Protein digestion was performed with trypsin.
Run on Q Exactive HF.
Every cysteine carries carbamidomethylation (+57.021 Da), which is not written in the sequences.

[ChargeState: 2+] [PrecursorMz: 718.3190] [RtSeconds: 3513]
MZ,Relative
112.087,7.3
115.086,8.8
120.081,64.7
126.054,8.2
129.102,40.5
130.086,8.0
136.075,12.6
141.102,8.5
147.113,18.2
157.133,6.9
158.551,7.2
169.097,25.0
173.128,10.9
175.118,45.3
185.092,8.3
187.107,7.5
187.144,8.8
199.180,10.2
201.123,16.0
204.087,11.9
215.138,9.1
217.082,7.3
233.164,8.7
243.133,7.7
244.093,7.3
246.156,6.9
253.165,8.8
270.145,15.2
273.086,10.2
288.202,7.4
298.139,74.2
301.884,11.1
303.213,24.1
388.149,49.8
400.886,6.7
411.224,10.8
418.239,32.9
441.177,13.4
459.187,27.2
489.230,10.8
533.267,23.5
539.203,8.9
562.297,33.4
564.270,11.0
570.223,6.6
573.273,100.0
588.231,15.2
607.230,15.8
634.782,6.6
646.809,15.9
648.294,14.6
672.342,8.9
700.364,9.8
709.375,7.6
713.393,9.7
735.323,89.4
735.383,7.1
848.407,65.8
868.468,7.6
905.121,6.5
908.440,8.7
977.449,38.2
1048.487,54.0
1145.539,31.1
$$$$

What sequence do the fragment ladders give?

Neutral precursor mass: 1434.623 Da, from m/z 718.3190 at charge 2+.

y ladder (C-terminus first), start = water + proton (19.018):
y1 147.113: +128.095 = K
y2 303.213: +156.100 = R
y3 418.239: +115.026 = D
y4 533.267: +115.028 = D
y5 648.294: +115.027 = D
y6 735.323: +87.029 = S
y7 848.407: +113.084 = L/I
y8 977.449: +129.042 = E
y9 1048.487: +71.038 = A
y10 1145.539: +97.052 = P
Gap from the last y ion to MH+: 290.09 = a gap, not read here

b ions in order from the N-terminus, measured from a proton (1.007):
b ion 388.149: +387.142 = a gap, not read here
b ion 459.187: +71.038 = A
b ion 588.231: +129.044 = E

Sequence with mass gaps: {290.09}PAELSDDDRK. Each L may be isoleucine.

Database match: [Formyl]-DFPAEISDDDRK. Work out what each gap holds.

290.09 Da is [Formyl]-DF, whose residues add up to 290.090.
Calculated mass 1434.626 Da; observed 1434.623 Da.

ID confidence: 0.85
Peak labels: y1 +K = 147.113; y2 +R = 303.213; y3 +D = 418.239; y4 +D = 533.267; y5 +D = 648.294; y6 +S = 735.323; y7 +I = 848.407; y8 +E = 977.449; y8^2+ = 489.230; y9 +A = 1048.487; y10 +P = 1145.539; y10^2+ = 573.273; y11^2+ +F = 646.809; b3 +[Formyl]-DFP = 388.149; b4 +A = 459.187; b5 +E = 588.231; y1-18 = 129.102; y1-17 = 130.086; y10-18^2+ = 564.270; b2-18 = 273.086; b4-18 = 441.177; b5-18 = 570.223; int. PA-28 = 141.102; int. PA = 169.097; int. IS-28 = 173.128; int. IS = 201.123; int. EI-28 = 215.138; int. EI = 243.133; int. PAE = 298.139; int. PAEI = 411.224; imm. R-17 = 112.087; imm. F = 120.081